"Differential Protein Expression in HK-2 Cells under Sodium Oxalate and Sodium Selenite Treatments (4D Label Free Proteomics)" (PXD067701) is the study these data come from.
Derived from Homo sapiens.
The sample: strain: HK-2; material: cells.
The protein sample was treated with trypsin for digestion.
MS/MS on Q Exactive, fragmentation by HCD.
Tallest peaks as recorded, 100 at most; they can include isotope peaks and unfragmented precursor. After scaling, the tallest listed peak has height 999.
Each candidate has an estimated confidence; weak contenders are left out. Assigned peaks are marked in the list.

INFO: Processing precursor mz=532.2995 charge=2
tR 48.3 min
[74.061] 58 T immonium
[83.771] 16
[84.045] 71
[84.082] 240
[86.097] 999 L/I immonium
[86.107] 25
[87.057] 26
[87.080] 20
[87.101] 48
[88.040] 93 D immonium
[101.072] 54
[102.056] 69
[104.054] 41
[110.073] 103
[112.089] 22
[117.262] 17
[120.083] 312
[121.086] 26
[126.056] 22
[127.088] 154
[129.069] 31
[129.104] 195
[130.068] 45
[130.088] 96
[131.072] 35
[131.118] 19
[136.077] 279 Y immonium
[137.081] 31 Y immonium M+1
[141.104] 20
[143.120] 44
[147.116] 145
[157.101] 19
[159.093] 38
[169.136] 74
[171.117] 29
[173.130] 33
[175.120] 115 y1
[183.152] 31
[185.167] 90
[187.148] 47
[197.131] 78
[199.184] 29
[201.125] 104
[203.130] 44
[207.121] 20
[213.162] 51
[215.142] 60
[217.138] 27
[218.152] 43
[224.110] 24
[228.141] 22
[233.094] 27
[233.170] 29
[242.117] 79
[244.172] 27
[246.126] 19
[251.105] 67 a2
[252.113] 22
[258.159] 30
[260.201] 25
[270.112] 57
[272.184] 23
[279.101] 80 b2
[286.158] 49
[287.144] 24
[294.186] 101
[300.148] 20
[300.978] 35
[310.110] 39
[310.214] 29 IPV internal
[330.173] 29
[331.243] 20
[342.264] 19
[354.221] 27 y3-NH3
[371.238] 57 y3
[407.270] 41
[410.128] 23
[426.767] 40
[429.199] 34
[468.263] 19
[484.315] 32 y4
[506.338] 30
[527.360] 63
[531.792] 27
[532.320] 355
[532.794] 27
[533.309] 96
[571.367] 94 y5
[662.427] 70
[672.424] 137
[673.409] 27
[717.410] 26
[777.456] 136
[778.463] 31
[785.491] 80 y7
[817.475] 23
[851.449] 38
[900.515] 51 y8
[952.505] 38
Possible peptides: {"YDLTSIPVR": "70%", "anything else": "30%"}